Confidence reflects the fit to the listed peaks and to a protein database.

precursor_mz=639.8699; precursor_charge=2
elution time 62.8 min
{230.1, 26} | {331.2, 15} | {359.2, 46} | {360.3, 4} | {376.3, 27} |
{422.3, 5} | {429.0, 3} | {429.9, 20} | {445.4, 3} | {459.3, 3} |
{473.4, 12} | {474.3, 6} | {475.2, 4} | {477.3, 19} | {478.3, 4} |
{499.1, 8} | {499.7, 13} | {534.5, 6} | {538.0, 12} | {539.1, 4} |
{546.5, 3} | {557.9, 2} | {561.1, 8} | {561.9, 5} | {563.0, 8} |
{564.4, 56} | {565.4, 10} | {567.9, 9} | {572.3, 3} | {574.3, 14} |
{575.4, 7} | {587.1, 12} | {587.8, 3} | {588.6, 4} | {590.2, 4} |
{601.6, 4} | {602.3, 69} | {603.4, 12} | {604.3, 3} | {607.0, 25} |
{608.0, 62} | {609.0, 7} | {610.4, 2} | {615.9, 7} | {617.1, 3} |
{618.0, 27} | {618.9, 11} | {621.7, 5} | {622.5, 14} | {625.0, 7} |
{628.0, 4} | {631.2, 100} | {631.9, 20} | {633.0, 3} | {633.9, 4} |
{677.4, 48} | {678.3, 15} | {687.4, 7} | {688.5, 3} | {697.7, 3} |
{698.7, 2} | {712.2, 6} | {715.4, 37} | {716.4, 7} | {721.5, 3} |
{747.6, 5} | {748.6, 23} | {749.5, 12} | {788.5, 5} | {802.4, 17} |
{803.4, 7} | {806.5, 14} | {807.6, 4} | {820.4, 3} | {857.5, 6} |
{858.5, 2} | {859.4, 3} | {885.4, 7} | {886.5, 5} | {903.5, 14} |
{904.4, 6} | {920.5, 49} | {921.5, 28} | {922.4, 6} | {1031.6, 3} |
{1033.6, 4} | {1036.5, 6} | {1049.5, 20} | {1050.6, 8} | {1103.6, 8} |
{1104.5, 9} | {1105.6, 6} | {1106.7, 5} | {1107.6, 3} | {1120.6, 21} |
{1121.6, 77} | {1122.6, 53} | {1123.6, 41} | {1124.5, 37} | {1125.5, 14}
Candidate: [TMT6plex]-ENEISTK[TMT6plex] (almost certain, 99%)
PTMs: a TMT 6/10/11-plex tag on the N-terminus and a TMT 6/10/11-plex tag on K7 | Theoretical neutral mass: 1277.7233 Da | Bonds covered: 6 of 6 | Protein match: Protein EVI2B (EVI2B, P34910) | Protein positions: 259-265 | Measured neutral mass: 1277.725 Da | Residues whose order the peaks leave open: none
Fragment assignments:
m/z 331.2: a1
m/z 359.2: b1
m/z 360.3: b1 iso1
m/z 376.3: y1
m/z 459.3: y2-H2O
m/z 473.4: b2
m/z 477.3: y2
m/z 478.3: y2 iso1
m/z 564.4: y3
m/z 565.4: y3 iso1
m/z 574.3: a3
m/z 602.3: b3
m/z 603.4: b3 iso1
m/z 631.2: precursor-H2O++
m/z 677.4: y4
m/z 678.3: y4 iso1
m/z 715.4: b4
m/z 716.4: b4 iso1
m/z 788.5: y5-H2O
m/z 802.4: b5
m/z 803.4: b5 iso1
m/z 806.5: y5
m/z 807.6: y5 iso1
m/z 885.4: b6-H2O
m/z 903.5: b6
m/z 904.4: b6 iso1
m/z 920.5: y6
m/z 921.5: y6 iso1

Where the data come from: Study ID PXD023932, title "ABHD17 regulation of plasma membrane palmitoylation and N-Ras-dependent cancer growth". Sample source (organism): Homo sapiens. Recorded for this sample: strain: OCI-AML3; material: cells. Proteins were digested with trypsin. MS2 fragmentation method: CID. Fragment tolerance: 0.5 m/z.